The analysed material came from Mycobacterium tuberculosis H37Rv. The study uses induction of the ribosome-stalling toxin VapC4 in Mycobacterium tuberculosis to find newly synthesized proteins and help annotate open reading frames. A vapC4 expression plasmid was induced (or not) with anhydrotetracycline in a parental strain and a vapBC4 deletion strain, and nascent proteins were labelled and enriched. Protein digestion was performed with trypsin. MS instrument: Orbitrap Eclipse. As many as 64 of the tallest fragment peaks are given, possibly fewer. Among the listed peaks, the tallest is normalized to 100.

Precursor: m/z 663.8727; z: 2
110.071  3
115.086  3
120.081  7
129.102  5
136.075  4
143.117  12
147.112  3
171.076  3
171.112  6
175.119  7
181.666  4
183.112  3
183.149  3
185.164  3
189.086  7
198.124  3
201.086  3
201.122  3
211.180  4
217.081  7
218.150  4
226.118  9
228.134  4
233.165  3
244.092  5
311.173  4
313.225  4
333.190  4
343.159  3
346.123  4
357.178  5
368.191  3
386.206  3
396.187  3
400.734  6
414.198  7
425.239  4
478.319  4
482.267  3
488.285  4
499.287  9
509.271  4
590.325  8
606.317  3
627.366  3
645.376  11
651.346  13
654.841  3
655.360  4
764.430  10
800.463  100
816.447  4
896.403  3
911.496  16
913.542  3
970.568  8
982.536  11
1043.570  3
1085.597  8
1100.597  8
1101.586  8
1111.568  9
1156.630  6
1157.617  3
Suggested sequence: GIADGLPLSAVTGR - 0.99
Modified residues: none
Molecular formula: C57H99N17O19
Theoretical neutral mass: 1325.7303 Da
Bond coverage: 8 of 13
From protein: 4-aminobutyrate aminotransferase (gabT, P9WQ79)
Protein positions: 295-308
Taxon: Mycobacterium tuberculosis
Observed mass: 1325.731 Da
Residues whose order the peaks leave open: G1-I2, P7-L8, S9-V11, T12-G13
Matched peaks:
* 143.117 = a2
* 171.112 = b2
* 175.119 = y1
* 183.112 = internal LS-18
* 201.122 = internal LS
* 244.092 = internal ADG
* 333.190 = y3
* 357.178 = b4
* 386.206 = a5
* 396.187 = b5-18
* 400.734 = y8^2
* 414.198 = b5
* 509.271 = b6-18
* 590.325 = y6
* 655.360 = p-17^2
* 800.463 = y8
* 913.542 = y9
* 970.568 = y10
* 1085.597 = y11
* 1156.630 = y12
Probable second peptide in the scan: SEEAFIYEAIR [z=2] - b2 217.081, b3 346.123, y4 488.285, y5 651.346, y6 764.430, y7 911.496, y8 982.536